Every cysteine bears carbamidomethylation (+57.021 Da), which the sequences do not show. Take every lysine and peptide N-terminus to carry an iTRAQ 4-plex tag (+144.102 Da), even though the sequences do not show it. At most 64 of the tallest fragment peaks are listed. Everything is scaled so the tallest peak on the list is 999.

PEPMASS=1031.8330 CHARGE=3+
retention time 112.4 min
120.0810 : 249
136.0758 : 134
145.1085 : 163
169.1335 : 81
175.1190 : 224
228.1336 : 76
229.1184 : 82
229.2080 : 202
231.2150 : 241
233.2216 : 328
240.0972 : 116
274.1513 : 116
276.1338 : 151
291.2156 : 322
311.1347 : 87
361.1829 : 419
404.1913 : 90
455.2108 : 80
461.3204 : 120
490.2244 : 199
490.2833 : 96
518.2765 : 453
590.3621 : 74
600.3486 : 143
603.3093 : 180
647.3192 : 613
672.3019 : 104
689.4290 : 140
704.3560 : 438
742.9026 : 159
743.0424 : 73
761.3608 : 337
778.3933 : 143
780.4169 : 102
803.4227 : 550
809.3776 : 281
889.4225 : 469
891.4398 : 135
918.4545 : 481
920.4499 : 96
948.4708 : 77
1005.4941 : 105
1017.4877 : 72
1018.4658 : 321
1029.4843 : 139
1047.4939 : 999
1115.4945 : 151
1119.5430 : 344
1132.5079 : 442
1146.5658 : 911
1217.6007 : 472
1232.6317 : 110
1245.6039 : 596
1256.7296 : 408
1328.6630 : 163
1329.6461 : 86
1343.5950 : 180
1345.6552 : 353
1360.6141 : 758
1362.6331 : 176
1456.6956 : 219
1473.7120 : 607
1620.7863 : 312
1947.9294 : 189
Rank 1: EMLENQENLDLFQQAVEDVTLEGER
Probability: 99%
Molecular formula: C128[13C]3H209N34[15N]O49S | Bonds covered: 22 of 24 | Protein: tRNA uridine 5-carboxymethylaminomethyl modification enzyme MnmG (mnmG, Q5F5Y0) | Location: 113-137 | Organism: Neisseria gonorrhoeae | Neutral mass: 3092.477 Da | Order taken from the database: M2-L3, G23-E24
Interpreted peaks: 175.12 (y1), 361.18 (y3), 490.22 (y4), 603.31 (y5), 704.36 (y6), 803.42 (y7), 918.45 (y8), 1047.49 (y9), 1146.57 (y10), 1217.60 (y11), 1345.66 (y12), 274.15 (b1), 518.28 (b3), 647.32 (b4), 761.36 (b5), 889.42 (b6), 1018.47 (b7), 1132.51 (b8), 1245.60 (b9), 1360.61 (b10), 1473.71 (b11), 1620.79 (b12), 1947.93 (b15), 1029.48 (y9-H2O), 1343.60 (b10-NH3), 490.28 (a3), 228.13 (NL internal), 229.12 (LD internal), 276.13 (FQ internal), 404.19 (FQQ internal), 120.08 (immonium F), 145.11 (intact tag)

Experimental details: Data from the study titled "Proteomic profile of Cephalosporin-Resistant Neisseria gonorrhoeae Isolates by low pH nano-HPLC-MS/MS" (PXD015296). The sample analysed here came from Neisseria gonorrhoeae. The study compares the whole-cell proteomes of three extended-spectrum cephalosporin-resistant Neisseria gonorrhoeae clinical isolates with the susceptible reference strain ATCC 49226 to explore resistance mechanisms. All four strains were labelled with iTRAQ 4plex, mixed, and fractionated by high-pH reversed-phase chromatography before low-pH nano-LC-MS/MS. Enzymatic digestion was performed using trypsin. MS used: Q Exactive.